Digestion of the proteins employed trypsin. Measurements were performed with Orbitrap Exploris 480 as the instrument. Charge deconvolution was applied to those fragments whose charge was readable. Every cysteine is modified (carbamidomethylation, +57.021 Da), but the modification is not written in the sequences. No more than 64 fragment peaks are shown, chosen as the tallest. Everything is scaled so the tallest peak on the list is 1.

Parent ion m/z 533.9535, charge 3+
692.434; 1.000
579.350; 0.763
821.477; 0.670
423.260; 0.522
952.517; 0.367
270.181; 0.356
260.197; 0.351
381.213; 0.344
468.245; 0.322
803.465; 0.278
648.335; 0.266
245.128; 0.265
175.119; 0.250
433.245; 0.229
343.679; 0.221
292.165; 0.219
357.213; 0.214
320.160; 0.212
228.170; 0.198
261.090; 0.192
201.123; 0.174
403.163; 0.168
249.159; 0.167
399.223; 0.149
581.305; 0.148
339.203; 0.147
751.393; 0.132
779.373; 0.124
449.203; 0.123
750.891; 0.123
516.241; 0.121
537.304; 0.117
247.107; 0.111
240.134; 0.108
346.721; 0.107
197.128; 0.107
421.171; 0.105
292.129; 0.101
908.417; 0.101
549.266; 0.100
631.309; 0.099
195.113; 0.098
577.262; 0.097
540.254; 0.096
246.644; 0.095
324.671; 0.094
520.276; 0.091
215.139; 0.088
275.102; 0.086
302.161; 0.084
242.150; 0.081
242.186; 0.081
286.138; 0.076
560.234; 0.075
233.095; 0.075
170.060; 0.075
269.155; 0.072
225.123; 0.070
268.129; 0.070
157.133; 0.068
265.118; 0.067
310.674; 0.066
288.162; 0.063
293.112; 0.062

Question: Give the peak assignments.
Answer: {"260.20": "y2 +LK", "423.26": "y3 +Y", "579.35": "y4 +K[Formyl]", "692.43": "y5 +L", "346.72": "y5^2", "821.48": "y6 +E", "952.52": "y7 +M", "750.89": "y11^2", "228.17": "b2 +VK", "357.21": "b3 +E", "520.28": "b4 +Y", "648.34": "b5 +Q", "324.67": "b5^2", "779.37": "b6 +M", "908.42": "b7 +E", "242.19": "y2-H2O", "803.47": "y6-H2O", "468.25": "y7-NH3^2", "339.20": "b3-H2O", "631.31": "b5-NH3", "233.10": "int(ME-CO)", "261.09": "int(ME)", "265.12": "int(EY-CO)", "270.18": "int(LK[Formyl])", "275.10": "int(EY-H2O)", "292.13": "int(YQ)", "292.17": "int(K[Formyl]Y-CO)", "293.11": "int(EY)", "320.16": "int(K[Formyl]Y)", "381.21": "int(ELK[Formyl]-H2O)", "399.22": "int(ELK[Formyl])", "403.16": "int(EYQ-H2O)", "421.17": "int(EYQ)", "433.25": "int(LK[Formyl]Y)", "549.27": "int(KEYQ)", "751.39": "y11^2 13C"}

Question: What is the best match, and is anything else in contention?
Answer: VKEYQMELK[Formyl]YLK (confidence 0.90)

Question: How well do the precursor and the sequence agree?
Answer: By calculation the m/z is 533.9532, which means an error of +0.5 ppm.